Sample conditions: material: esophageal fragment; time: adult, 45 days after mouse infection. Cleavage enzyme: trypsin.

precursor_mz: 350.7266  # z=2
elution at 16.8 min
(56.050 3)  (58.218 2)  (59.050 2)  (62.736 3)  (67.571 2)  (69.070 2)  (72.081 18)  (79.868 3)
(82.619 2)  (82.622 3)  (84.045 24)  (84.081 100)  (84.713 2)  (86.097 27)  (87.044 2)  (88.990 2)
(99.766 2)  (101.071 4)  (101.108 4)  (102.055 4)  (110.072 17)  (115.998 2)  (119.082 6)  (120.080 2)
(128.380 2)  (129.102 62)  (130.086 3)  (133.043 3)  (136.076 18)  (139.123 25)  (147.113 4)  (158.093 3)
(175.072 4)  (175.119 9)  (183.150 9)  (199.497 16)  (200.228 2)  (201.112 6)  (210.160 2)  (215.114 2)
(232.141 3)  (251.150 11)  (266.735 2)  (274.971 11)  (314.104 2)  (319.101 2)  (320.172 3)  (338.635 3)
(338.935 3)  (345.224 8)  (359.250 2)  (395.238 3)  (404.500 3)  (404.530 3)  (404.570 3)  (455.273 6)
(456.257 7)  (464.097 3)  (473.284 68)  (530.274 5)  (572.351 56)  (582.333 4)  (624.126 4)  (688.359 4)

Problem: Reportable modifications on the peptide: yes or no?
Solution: No.

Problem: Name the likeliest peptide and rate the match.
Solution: KGILGGR, high

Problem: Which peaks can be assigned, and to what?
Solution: 84.081 (Imm-K-NH3), 572.351 (y6+), 86.097 (Imm-L/I), 175.119 (y1+), 101.108 (a1+), 158.093 (y1-NH3+), 232.141 (y2+), 215.114 (y2-NH3+)

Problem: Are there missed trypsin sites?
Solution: The count is 1, after K1.

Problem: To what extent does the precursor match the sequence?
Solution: Theoretical m/z 350.7269; mass error -0.7 ppm.

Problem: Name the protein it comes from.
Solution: DUF3504 domain-containing protein (A0A5K4FDP8), residues 2322 to 2328 (not unique: other genes encoding it, 1).